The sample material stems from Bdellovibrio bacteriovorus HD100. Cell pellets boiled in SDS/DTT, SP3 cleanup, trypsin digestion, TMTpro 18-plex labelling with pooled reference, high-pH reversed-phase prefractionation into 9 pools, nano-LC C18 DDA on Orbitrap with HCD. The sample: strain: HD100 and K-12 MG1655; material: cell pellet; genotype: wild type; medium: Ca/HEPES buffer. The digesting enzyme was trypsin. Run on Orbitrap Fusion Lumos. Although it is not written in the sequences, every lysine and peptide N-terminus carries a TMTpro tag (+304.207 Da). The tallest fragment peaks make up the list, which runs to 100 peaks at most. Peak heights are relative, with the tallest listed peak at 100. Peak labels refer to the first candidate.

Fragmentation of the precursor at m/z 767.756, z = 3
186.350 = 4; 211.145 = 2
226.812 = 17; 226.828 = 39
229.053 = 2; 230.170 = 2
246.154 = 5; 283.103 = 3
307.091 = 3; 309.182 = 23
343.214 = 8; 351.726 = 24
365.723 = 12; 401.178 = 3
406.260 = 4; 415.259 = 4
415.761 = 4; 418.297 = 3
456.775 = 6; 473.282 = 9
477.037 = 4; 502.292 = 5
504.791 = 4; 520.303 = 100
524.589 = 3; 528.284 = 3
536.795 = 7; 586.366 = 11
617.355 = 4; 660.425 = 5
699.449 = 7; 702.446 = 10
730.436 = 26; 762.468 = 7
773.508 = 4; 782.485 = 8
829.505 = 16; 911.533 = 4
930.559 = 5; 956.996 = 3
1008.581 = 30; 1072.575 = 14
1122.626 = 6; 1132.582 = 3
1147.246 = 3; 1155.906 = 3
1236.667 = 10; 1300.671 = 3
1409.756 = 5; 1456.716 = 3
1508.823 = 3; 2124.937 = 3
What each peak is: [(520.303, "b2"), (1008.581, "y9-CH4SO"), (730.436, "b4"), (829.505, "b5"), (1072.575, "y9"), (586.366, "y5"), (1236.667, "y11-CH4SO"), (702.446, "a4"), (473.282, "y4"), (782.485, "y7-CH4SO"), (699.449, "y6"), (536.795, "y9++"), (1122.626, "y10-CH4SO"), (246.154, "y2"), (930.559, "b6"), (502.292, "b2-H2O"), (617.355, "b3"), (406.260, "b1"), (504.791, "y9-CH4SO++"), (911.533, "y8-CH4SO"), (1300.671, "y11"), (528.284, "y9-NH3++"), (401.178, "internal TANN"), (211.145, "internal PI")]
Peptide call: TNPIVTANNPEM[Oxidation]LLNLAR
Match probability: 0.99
Theoretical neutral mass: 2300.2483 Da; Explained intensity: 59%; Bond coverage: 12 of 17; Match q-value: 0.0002; Protein match: Transcriptional regulator (lysR, Q6MP58); Residues the ladder does not order: P10-M12, N15-L16, A17-R18